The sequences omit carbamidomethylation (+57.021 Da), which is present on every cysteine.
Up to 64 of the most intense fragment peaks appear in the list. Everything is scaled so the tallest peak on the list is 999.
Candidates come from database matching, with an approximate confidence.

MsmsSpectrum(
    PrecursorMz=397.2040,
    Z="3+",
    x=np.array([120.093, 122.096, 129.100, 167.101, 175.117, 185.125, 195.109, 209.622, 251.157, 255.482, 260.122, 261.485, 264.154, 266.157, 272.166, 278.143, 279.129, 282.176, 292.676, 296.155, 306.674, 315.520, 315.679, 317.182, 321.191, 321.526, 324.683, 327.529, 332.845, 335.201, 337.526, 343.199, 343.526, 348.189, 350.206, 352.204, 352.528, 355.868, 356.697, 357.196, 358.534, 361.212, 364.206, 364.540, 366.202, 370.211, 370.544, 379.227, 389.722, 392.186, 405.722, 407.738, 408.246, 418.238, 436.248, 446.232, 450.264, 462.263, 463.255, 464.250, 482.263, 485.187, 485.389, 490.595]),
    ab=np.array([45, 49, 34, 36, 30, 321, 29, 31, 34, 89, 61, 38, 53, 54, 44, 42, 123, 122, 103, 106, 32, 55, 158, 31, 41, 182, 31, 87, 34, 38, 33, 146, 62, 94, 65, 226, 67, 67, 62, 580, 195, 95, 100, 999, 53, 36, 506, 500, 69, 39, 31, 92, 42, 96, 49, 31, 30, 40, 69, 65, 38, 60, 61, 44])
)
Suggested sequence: ER(+10)PAR(+10)T(ph)PPR(+10)
Confidence: 0.99
Mods: a heavy SILAC label on R2, a heavy SILAC label on R5, phosphorylation on T6 and a heavy SILAC label on R9
Molecular formula: C27[13C]18H79N6[15N]12O16P
Calculated mass: 1188.5907 Da
Matched intensity: 48%
Cleavages seen: 5 of 8
Residues the ladder does not order: E1-R2, P3-R5
Fragment annotation:
mz,ion
364.540,prec-H3PO4^3
357.196,b6-H3PO4^2
379.227,y3
185.125,y1
315.679,b5^2
279.129,b2-NH3
282.176,y2
296.155,b2
361.212,y3-H2O
350.206,y6-H3PO4^2
278.143,b2-H2O
462.263,y4-H3PO4
335.201,R(+10)PA internal
306.674,b5-H2O^2
446.232,b4-H2O
405.722,b7-H3PO4^2
195.109,PP internal

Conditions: The sample material stems from Homo sapiens. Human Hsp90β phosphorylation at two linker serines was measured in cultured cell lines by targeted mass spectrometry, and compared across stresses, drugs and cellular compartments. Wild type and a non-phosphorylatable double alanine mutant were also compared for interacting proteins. The spectra were recorded on Orbitrap Fusion.